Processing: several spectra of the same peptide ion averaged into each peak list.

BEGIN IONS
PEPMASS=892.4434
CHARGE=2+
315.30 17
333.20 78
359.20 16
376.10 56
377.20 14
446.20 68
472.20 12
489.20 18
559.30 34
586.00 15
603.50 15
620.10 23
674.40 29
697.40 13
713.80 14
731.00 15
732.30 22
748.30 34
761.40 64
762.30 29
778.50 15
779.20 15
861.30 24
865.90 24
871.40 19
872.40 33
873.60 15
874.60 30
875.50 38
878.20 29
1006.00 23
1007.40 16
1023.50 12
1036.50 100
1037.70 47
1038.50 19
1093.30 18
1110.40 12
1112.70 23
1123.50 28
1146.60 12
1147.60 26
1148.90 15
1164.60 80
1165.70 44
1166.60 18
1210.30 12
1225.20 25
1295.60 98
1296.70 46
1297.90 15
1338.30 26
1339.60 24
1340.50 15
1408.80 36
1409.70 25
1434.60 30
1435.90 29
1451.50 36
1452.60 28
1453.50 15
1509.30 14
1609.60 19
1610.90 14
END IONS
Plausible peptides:
1) NNFLMQFQSDILGTR (0.99)
PTMs: none
Monoisotopic mass: 1782.8723 Da
Cleavages seen: 11 of 14
Protein match: Glycerol kinase (glpK, P0A6F3)
Position in protein: 416-430
Residues whose order the peaks leave open: F7-Q8, G13-T14
Matched peaks: y3 (333.20) | b3-NH3 (359.20) | b3 (376.10) | b3 M+1 (377.20) | y4 (446.20) | b4-NH3 (472.20) | b4 (489.20) | y5 (559.30) | b5 (620.10) | y6 (674.40) | b6 (748.30) | y7 (761.40) | y7 M+1 (762.30) | y13^2 (778.50) | y8-H2O (871.40) | y8-NH3 (872.40) | y8-NH3 M+1 (873.60) | b8 (1023.50) | y9 (1036.50) | y9 M+1 (1037.70) | b9 (1110.40) | y10-H2O (1146.60) | y10 (1164.60) | y10 M+1 (1165.70) | y11 (1295.60) | y11 M+1 (1296.70) | y12 (1408.80) | y12 M+1 (1409.70) | b12-NH3 (1434.60) | b14 (1609.60)

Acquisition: Sample species: Escherichia coli. Note that fragmentation was by CID. Fragment m/z values are accurate only to about 0.5.